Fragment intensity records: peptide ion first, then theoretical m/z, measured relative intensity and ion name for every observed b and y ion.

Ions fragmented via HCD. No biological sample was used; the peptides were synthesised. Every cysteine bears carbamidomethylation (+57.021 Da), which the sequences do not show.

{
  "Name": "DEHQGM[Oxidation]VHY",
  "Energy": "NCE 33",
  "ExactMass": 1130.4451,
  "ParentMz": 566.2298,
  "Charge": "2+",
  "mz": [182.081,319.140,382.136,418.208,444.195,475.693,508.716,510.194,567.216,622.265,714.251,750.324,813.320,887.383],
  "intensity": [11,100,66,8,100,42,18,35,17,64,56,34,59,17],
  "assignment": ["y1","y2","b3","y3","y7++","b8++","y8++","b4","b5","y5","b6","y6","b7","y7"]
}

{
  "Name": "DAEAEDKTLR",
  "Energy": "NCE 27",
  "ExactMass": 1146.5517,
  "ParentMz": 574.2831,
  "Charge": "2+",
  "mz": [175.119,187.071,316.114,387.151,389.251,416.730,481.251,516.770,517.346,631.221,632.373,761.415,832.452,961.495,973.447],
  "intensity": [30,63,61,23,11,82,86,92,34,10,44,63,100,33,8],
  "assignment": ["y1","b2","b3","b4","y3","y7++","y8++","y9++","y4","b6","y5","y6","y7","y8","b9"]
}

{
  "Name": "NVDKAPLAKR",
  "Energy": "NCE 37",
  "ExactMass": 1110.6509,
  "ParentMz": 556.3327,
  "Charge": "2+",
  "mz": [175.119,214.119,292.698,303.214,328.216,329.146,374.251,392.264,449.777,457.241,487.335,499.311,528.278,584.388,655.425,783.520,898.547,997.615],
  "intensity": [28,19,5,2,1,8,4,6,8,2,3,4,10,100,62,33,59,1],
  "assignment": ["y1","b2","y5++","y2","y6++","b3","y3","y7++","y8++","b4","y4","y9++","b5","y5","y6","y7","y8","y9"]
}

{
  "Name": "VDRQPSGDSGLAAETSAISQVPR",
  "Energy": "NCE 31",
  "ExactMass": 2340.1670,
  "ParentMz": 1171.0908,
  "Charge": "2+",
  "mz": [175.119,272.172,371.204,499.262,586.331,627.807,683.347,742.852,770.452,855.396,921.963,958.532,1035.509,1064.043,1087.574,1112.533,1158.611,1183.570,1229.648,1254.607,1383.650,1399.754,1486.786,1642.767,1658.834,1755.851,1842.919,1970.978],
  "intensity": [5,24,21,14,7,3,4,3,3,94,8,17,3,100,4,4,6,5,7,4,9,4,62,4,3,3,10,4],
  "assignment": ["y1","y2","b3","b4","y5","b13++","b6","b15++","y7","b8","y19++","y9","b21++","y21++","y10","b11","y11","b12","y12","b13","b14","y14","y15","b17","y17","b18","y19","y20"]
}

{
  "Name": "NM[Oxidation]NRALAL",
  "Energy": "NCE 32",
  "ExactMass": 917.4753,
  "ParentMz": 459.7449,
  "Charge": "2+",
  "mz": [132.102,203.139,262.086,266.618,302.137,532.230,543.361,603.267,657.404,716.351,787.388],
  "intensity": [100,62,13,23,39,9,12,59,39,62,38],
  "assignment": ["y1","y2","b2","b4++","b5++","b4","y5","b5","y6","b6","b7"]
}

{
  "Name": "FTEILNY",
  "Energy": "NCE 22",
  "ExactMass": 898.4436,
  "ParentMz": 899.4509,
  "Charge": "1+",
  "mz": [249.123,296.124,378.166,409.208,491.250,522.292,604.334,718.377],
  "intensity": [8,9,35,20,100,10,50,29],
  "assignment": ["b2","y2","b3","y3","b4","y4","b5","b6"]
}